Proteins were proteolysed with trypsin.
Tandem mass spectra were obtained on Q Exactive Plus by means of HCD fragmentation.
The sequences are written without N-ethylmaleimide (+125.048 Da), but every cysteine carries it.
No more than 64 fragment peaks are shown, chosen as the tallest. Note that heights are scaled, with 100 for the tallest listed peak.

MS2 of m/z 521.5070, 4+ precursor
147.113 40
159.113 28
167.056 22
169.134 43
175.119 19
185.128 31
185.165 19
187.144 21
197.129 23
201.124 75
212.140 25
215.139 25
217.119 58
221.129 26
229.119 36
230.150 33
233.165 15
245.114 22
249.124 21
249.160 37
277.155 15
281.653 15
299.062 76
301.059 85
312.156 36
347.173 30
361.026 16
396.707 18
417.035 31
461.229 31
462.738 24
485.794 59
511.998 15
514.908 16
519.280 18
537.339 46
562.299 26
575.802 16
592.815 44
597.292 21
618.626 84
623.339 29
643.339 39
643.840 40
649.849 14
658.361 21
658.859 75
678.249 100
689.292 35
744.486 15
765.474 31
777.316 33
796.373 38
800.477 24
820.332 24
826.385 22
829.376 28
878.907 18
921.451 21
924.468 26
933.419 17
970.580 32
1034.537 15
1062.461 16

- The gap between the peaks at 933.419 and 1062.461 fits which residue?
  For a gap of 129.042, the match is glutamate (E), with residue mass 129.043.

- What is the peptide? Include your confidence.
  TKPVDLHMVELMEM(+15.99)Q(+0.98)HK
Confidence in the match: 0.95

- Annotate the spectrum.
  - 147.11: y1
- 212.14: b2-18
- 230.15: b2
- 514.91: y12^3
- 575.80: b10^2
- 618.63: y15^3
- 623.34: b11-18^2
- 689.29: y5
- 820.33: y6
- 829.38: y13^2
- 878.91: y14^2
- 933.42: y7
- 1062.46: y8